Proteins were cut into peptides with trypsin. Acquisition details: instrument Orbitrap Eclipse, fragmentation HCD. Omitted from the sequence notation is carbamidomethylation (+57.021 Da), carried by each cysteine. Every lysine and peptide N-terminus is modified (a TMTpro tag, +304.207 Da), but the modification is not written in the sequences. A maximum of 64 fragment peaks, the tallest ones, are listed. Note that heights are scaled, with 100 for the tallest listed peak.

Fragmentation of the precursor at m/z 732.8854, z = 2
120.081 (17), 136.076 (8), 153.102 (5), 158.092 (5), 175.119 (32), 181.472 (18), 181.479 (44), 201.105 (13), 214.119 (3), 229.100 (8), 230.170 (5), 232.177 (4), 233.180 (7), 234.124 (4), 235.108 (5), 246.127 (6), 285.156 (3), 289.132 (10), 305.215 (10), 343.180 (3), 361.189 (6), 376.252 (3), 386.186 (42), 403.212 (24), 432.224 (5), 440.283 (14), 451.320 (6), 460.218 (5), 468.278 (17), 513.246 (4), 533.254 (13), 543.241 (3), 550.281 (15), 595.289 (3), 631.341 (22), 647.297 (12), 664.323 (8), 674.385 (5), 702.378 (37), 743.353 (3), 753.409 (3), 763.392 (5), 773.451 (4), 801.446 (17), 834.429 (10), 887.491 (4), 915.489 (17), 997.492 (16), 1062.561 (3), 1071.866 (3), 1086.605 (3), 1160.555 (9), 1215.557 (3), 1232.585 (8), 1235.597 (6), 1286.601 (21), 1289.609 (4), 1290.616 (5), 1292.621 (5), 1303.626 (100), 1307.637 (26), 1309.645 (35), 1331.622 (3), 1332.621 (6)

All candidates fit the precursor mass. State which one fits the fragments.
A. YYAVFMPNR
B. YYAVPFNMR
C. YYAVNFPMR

The answer is C.

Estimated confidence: 0.99
Marked peaks:
386.186 y3-NH3
702.378 b3
175.119 y1
403.212 y3
631.341 b2
468.278 b1
915.489 b5
120.081 F immonium
801.446 b4
997.492 y8
550.281 y4
440.283 a1
533.254 y4-NH3
201.105 int. PM-CO
647.297 y5-NH3
289.132 y2-NH3
305.215 tag ion
834.429 y7
136.076 Y immonium
664.323 y5
229.100 int. PM
361.189 int. VNF
235.108 int. YA
158.092 y1-NH3
674.385 a3
763.392 y6
432.224 int. AVNF
887.491 a5
773.451 a4
285.156 int. AVN
214.119 int. VN
1062.561 b6